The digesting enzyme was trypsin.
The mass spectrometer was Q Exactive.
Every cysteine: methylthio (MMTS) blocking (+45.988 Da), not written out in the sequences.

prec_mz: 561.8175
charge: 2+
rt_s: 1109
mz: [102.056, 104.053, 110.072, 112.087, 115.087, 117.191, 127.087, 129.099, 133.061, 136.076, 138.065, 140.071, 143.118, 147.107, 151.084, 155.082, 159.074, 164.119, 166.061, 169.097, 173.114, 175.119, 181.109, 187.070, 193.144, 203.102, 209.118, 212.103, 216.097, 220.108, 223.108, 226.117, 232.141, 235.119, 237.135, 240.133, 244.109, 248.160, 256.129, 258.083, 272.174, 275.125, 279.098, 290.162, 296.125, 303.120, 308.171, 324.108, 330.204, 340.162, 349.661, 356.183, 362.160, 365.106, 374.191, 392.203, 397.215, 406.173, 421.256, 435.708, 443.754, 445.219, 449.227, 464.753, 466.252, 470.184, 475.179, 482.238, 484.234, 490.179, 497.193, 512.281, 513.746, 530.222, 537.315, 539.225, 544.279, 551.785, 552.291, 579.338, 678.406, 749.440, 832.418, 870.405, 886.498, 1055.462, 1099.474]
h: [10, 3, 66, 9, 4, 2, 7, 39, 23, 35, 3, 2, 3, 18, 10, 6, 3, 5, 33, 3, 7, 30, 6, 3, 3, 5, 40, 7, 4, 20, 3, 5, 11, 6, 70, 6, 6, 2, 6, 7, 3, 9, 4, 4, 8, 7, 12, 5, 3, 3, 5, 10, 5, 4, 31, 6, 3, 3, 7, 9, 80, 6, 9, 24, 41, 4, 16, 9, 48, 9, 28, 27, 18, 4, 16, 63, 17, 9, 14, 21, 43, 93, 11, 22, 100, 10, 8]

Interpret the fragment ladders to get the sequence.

The uncharged mass of the precursor at m/z 561.8175 (2+) is 1121.620 Da.

y ladder as read from the C-terminus, with water plus a proton (19.018) as the base:
y1 175.119: +156.101 = R
y2 232.141: +57.022 = G
y4 466.252: +234.111 = a gap that may be A + Y, or F + S, or H + P (this step gives no order)
y5 579.338: +113.086 = L/I
y6 678.406: +99.068 = V
y7 749.440: +71.034 = A
y8 886.498: +137.058 = H
How far from the last y ion to MH+? 236.13 = a gap that may be H + V (this step gives no order)

Series: b; read from: N-terminus; start: a proton (1.007):
b2 237.135: +236.128 = a gap that may be H + V (this step gives no order)
b3 374.191: +137.056 = H

These singly charged ions give only part of the sequence: [236.128 Da]HAVL[234.111 Da]GR. Any L could be I.

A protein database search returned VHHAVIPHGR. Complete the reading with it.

Gap 236.128 -> VH (236.127)
Gap 234.111 -> PH (234.112)
The peptide's calculated mass is 1121.621 Da.

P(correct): 99%
Matched peaks: imm. H 110.07, imm. R-NH3 112.09, y1 175.12, y2 232.14, internal PH 235.12, b2 237.14, internal HH 275.13, internal HAV 308.17, b3-H2O 356.18, b3 374.19, internal HAVI 421.26, y8 2+ 443.75, y4-NH3 449.23, y4 466.25, y9 2+ 512.28, y5 579.34, y6 678.41, y7 749.44, y8 886.50